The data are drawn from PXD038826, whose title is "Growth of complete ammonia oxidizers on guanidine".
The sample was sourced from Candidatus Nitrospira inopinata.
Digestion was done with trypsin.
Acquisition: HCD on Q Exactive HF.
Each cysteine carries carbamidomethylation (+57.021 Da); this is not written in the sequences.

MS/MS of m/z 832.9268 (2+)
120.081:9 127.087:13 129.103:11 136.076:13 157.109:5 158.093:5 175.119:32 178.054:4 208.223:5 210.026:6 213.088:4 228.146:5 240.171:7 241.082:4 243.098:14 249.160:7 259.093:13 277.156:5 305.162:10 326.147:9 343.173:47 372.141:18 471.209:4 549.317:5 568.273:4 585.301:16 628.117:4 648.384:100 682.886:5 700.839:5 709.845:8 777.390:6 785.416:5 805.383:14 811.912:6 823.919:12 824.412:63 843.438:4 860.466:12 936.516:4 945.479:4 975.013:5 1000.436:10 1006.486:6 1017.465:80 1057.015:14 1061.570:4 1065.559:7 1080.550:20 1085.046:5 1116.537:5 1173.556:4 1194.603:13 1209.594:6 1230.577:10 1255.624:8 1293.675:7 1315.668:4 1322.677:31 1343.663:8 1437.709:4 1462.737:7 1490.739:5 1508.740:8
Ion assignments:
immonium F: 120.081
immonium Y: 136.076
y1-H2O: 157.109
y1-NH3: 158.093
y1: 175.119
internal PD: 213.088
b2: 228.146
y2-NH3: 305.162
b3-NH3: 326.147
b3: 343.173
y5: 549.317
b5-NH3: 568.273
b5: 585.301
y6: 648.384
a7: 777.390
b7: 805.383
p-H2O++: 823.919
p-NH3++: 824.412
y8-NH3: 843.438
y8: 860.466
b9-NH3: 1000.436
b9: 1017.465
y10: 1080.550
b10: 1116.537
b11: 1173.556
y11: 1209.594
b12: 1230.577
a13: 1315.668
y12: 1322.677
b13: 1343.663
y13: 1437.709
a14: 1462.737
b14: 1490.739
y14: 1508.740
Sequences that fit: {"RADIEGYPDVGGLFR": 0.99}
Chemical formula: C74H113N21O23
Precursor mass error: +4.3 ppm
Share of listed intensity explained: 72%
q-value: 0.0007
Protein: Rubrerythrin (rbr, A0A0S4KSY1)
Residues: 34-48
Protein's organism: Candidatus Nitrospira
Precursor neutral mass: 1663.839 Da
Residues the ladder does not order: G6-Y7, P8-D9